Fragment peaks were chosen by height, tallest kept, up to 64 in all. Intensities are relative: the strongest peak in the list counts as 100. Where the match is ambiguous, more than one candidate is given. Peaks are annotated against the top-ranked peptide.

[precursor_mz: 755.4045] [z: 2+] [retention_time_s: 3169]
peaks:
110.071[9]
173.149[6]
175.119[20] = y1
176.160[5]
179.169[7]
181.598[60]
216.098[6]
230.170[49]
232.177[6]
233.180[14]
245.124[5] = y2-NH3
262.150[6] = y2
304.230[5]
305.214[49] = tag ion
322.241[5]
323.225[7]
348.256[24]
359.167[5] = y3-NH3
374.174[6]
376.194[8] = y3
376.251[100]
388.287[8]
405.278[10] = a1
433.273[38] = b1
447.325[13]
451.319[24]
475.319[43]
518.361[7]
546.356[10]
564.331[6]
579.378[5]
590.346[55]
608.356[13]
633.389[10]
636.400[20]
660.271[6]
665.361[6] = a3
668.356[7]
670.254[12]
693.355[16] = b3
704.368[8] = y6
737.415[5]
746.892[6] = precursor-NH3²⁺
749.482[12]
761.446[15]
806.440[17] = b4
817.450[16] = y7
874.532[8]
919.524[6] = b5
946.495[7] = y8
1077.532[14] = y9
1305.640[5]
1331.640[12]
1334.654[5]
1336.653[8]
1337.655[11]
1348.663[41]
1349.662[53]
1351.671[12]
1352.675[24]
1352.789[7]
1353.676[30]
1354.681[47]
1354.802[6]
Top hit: [TMTpro]-QMELLNTNSR
Confidence: near certain
Mods: a TMTpro tag on the N-terminus
Elemental formula: C56[13C]7H109N17[15N]2O21S
Precursor mass error: +0.2 ppm
Share of listed intensity explained: 22%
Bond coverage: 8 of 9
Taxon: Mus musculus
Neutral mass: 1508.794 Da
Stretches of unproven order: N6-T7

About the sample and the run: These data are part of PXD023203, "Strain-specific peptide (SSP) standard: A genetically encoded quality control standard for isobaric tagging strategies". Organism of origin: Mus musculus. Experimental condition: material: liver; mixed channels: liver from 8 mouse strains (129S1/SvImJ, A/J, C57BL/6J, CAST/EiJ, NOD/ShiLtJ, NZO/HlLtJ, PWK/PhJ, WSB/EiJ). The enzyme used for digestion was trypsin. Peptides were fragmented with HCD and the spectra were recorded on Orbitrap Eclipse.